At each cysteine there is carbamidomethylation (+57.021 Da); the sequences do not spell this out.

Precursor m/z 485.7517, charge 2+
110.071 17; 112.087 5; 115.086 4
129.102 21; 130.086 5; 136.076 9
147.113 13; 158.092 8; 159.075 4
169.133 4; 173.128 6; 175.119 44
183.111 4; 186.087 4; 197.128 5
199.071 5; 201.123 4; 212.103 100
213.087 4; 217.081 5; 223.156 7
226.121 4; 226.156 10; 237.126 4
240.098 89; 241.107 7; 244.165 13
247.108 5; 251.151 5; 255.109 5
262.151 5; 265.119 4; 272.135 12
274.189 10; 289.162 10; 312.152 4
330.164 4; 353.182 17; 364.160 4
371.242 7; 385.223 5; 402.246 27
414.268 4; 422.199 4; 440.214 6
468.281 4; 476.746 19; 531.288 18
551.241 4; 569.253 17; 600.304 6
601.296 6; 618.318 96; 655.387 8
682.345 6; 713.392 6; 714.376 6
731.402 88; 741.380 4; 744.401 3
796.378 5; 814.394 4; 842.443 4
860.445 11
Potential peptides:
1. [Gln->pyro-Glu]-QAGLSEQVR (0.75)
Measured neutral mass: 969.489 Da
Marked peaks:
| m/z | ion |
|---|---|
| 112.087 | immonium R-NH3 |
| 158.092 | y1-NH3 |
| 173.128 | int LS-CO |
| 175.119 | y1 |
| 183.111 | int LS-H2O |
| 199.071 | int SE-H2O |
| 201.123 | int LS |
| 212.103 | a3 |
| 217.081 | int SE |
| 240.098 | b3 |
| 274.189 | y2 |
| 330.164 | int LSE |
| 353.182 | b4 |
| 385.223 | y3-NH3 |
| 402.246 | y3 |
| 422.199 | b5-H2O |
| 440.214 | b5 |
| 476.746 | parent-H2O++ |
| 531.288 | y4 |
| 551.241 | b6-H2O |
| 569.253 | b6 |
| 600.304 | y5-H2O |
| 601.296 | y5-NH3 |
| 618.318 | y5 |
| 713.392 | y6-H2O |
| 714.376 | y6-NH3 |
| 731.402 | y6 |
| 796.378 | b8 |
| 842.443 | y8-NH3 |

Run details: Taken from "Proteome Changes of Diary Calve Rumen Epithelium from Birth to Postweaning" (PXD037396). The sample derives from Bos taurus. Sample details: strain: Holstein; material: rumen epithelium. Protease used: trypsin. For these measurements the instrument was Q Exactive HF and fragmentation was done by HCD.